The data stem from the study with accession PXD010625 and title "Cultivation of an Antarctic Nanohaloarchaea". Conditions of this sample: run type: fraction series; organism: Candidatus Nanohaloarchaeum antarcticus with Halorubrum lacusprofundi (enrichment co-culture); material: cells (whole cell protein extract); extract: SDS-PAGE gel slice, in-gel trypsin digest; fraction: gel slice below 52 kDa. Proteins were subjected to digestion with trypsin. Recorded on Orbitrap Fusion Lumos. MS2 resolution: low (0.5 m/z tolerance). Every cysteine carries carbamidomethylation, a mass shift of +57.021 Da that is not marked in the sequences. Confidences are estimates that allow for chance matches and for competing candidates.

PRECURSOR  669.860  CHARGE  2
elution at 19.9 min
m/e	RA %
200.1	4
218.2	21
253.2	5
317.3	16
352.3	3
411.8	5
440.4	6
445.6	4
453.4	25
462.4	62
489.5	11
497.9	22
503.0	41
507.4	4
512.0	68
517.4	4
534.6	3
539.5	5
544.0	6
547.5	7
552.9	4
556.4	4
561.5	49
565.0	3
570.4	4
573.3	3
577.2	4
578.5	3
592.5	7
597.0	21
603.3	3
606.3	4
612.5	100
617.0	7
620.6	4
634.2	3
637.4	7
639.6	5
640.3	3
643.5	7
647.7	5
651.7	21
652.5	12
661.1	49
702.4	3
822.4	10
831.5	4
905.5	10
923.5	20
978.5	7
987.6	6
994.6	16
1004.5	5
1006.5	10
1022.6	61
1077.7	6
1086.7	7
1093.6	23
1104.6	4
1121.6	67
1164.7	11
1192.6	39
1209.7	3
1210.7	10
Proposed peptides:
1. DHVREGQTVVAK (99%)
Formula: C56H95N19O19; Explained intensity: 74%; Order not fixed by the main ion series: G6-Q7
Peak assignments:
612.5,y11++
512.0,b9++
1121.6,b10
462.4,b8++
1022.6,b9
661.1,parent-H2O++
561.5,b10++
1192.6,b11
453.4,b8-H2O++
1093.6,a10
218.2,y2
597.0,b11++
923.5,b8
994.6,a9
317.3,y3
1164.7,a11
905.5,b8-H2O
822.4,b7
637.4,b5
1086.7,y10
544.0,y10++
987.6,y9
253.2,b2
1004.5,b9-H2O
831.5,y8
1104.6,b10-NH3
517.4,y5
200.1,y2-H2O
352.3,b3
702.4,y7